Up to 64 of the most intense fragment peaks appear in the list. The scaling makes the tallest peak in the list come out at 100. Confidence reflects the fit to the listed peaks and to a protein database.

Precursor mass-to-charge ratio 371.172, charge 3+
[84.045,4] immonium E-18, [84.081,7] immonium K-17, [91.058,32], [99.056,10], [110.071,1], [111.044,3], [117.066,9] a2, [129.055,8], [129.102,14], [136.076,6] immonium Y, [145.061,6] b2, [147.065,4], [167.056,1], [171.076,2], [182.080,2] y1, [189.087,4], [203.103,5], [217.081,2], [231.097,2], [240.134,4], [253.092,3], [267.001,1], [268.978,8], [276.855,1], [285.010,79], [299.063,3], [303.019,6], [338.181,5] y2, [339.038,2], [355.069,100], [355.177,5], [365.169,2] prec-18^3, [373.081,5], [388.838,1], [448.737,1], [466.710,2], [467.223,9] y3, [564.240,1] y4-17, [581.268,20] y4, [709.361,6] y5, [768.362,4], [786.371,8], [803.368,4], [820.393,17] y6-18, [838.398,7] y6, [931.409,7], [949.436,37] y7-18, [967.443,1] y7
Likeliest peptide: GSEEKNERY
Estimated confidence: 99%
Runners-up: none in contention
Modifications: none
Molecular formula: C45H70N14O19
Backbone bonds with an ion: 7 of 8
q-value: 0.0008
Source protein: Rho guanine nucleotide exchange factor 7 (ARHGEF7, Q14155)
Residues: 492-500
Species: Homo sapiens
Observed mass: 1110.494 Da
Order taken from the database: G1-S2

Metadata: Sample origin: Homo sapiens. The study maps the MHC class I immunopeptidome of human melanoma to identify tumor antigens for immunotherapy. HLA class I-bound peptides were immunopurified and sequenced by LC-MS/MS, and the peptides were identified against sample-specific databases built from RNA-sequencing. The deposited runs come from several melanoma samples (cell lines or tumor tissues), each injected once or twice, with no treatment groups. Sample conditions: extract: MHC class I immunoprecipitated peptides. The peptides under study were measured in the absence of a protease digestion step. Spectrometer: orbitrap.